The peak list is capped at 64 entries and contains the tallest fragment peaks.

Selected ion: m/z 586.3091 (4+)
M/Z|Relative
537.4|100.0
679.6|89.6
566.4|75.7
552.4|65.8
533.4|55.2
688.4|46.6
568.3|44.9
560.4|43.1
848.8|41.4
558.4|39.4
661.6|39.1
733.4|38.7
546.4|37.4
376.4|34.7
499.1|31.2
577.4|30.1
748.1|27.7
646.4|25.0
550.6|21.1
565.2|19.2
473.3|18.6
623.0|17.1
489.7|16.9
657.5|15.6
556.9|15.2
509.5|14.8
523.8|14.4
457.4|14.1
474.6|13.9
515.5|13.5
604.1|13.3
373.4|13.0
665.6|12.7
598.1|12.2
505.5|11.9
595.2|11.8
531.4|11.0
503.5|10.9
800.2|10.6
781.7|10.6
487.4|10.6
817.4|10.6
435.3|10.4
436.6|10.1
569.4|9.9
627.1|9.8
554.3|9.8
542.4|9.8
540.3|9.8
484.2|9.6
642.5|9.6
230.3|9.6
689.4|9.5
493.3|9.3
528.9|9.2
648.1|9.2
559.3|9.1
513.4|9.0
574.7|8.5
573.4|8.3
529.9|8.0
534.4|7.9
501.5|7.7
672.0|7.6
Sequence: (tmt)-MIVDEAERALHDSLC(cam)VVR
Reliability: 0.99
Next best: n/a
Modifications: a TMT 6/10/11-plex tag on the N-terminus and carbamidomethylation on C15 | Molecular formula: C96[13C]4H169N28[15N]O31S2 | Calculated monoisotopic mass: 2341.2085 Da | Precursor error: -0.5 ppm | Intensity explained: 50% | Cleavages seen: 11 of 17 | From protein: T-complex protein 1 subunit epsilon (CCT5, P40413) | Observed mass: 2341.207 Da | Order not shown by the fragments: I2-V3, A6-A9, V16-R18
Ions assigned: y3 (373.4), y4 (533.4), y5 (646.4), y6 (733.4), y14+++ (552.4), y17+++ (661.6), b3 (573.4), b4 (688.4), b5 (817.4), b9++ (623.0), b10++ (679.6), b11++ (748.1), b11+++ (499.1), b12+++ (537.4), b13++ (848.8), b13+++ (566.4), y4 iso1 (534.4), b4 iso1 (689.4)

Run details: The sample was sourced from Saccharomyces cerevisiae. Conditions of this sample: run type: fraction series; method: TMT 2-plex, multinotch SPS-MS3, Orbitrap Fusion; fraction: super-fraction 5. The fragment scans are low resolution (about ±0.5 m/z).